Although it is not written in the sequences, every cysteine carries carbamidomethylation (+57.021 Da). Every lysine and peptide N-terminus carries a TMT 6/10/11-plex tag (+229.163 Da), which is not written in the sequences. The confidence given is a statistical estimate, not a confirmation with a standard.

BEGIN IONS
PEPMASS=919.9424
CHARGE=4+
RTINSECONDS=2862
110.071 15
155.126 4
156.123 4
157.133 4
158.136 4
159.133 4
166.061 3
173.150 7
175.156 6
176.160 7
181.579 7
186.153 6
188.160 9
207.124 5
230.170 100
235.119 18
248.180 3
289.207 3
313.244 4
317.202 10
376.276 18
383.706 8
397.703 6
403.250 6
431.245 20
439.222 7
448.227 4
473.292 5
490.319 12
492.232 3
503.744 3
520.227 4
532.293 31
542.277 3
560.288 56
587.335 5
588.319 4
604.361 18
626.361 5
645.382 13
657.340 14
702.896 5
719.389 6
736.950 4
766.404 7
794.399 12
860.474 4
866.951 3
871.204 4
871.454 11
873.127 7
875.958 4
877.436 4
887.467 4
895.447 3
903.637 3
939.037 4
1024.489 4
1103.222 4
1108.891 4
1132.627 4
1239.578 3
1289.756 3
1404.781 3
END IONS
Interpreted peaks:
376.28  y1
490.32  y2
604.36  y3
317.20  b1
431.25  b2
560.29  b3
657.34  b4
794.40  b5
397.70  b5++
895.45  b6
448.23  b6++
1024.49  b7
1239.58  b9
473.29  y2-NH3
587.34  y3-NH3
542.28  b3-H2O
877.44  b6-H2O
439.22  b6-H2O++
503.74  b7-H2O++
289.21  a1
403.25  a2
532.29  a3
766.40  a5
207.12  PH-CO internal
235.12  PH internal
588.32  DKD internal
110.07  immonium H
230.17  whole tag
Leading candidate: SNEPHTETNS[Phospho]S[Phospho]IDKDDVNKNNNK
Reliability: more likely than not, 80%
Other contenders: SNEPHTET[Phospho]NS[Phospho]SIDKDDVNKNNNK - less likely, 10%; SNEPHTET[Phospho]NSS[Phospho]IDKDDVNKNNNK - less likely, 5%
These differ only in where the modification sits.
Measured neutral mass: 3675.740 Da

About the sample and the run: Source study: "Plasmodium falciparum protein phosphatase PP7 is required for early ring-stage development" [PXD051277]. The sample was obtained from Plasmodium falciparum 3D7. Recorded for this sample: strain: 3D7 DiCre PP7-HA:loxP; material: schizonts (saponin-lysed parasite pellet); medium: RPMI 1640 with Albumax II in human erythrocytes; extract: SMOAC phosphopeptide enrichment, basic reversed-phase fractionation; tmt channels: vehicle (DMSO) vs rapamycin-induced PP7 disruption, 5 each; fraction: fraction 4. enzyme=trypsin. Acquired on Orbitrap Eclipse with HCD.